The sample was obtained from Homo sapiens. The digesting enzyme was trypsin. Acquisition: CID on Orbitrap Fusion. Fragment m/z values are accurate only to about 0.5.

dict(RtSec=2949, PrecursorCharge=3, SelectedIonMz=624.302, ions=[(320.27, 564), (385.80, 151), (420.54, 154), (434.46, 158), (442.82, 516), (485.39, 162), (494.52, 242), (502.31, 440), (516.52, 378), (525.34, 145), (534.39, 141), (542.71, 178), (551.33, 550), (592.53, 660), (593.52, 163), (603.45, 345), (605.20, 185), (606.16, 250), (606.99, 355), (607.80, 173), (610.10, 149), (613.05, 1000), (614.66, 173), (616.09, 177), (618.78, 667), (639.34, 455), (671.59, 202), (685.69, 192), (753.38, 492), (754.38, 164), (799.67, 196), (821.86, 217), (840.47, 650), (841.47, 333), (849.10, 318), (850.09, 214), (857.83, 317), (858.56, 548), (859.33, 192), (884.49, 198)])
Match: [+229.1629]-HSANMNFSNHNNVR
Confidence: 99%
PTMs: a TMT 6/10/11-plex tag on the N-terminus
Calculated monoisotopic mass: 1869.8856 Da
Matched intensity: 47%
Bonds covered: 8 of 13
Source protein: Erbin (ERBIN, Q96RT1)
Protein's organism: Homo sapiens
Residues the ladder does not order: H1-A3, N4-M5, N9-H10
Marked peaks: 502.31 = y4; 753.38 = y6; 840.47 = y7; 494.52 = y8^2+; 551.33 = y9^2+; 525.34 = b3; 385.80 = b5^2+; 884.49 = b6; 442.82 = b6^2+; 516.52 = b7^2+; 685.69 = b10^2+; 799.67 = b12^2+; 849.10 = b13^2+; 320.27 = b4^2+ or y5^2+; 639.34 = y5 or b4; 754.38 = y6 iso1; 841.47 = y7 iso1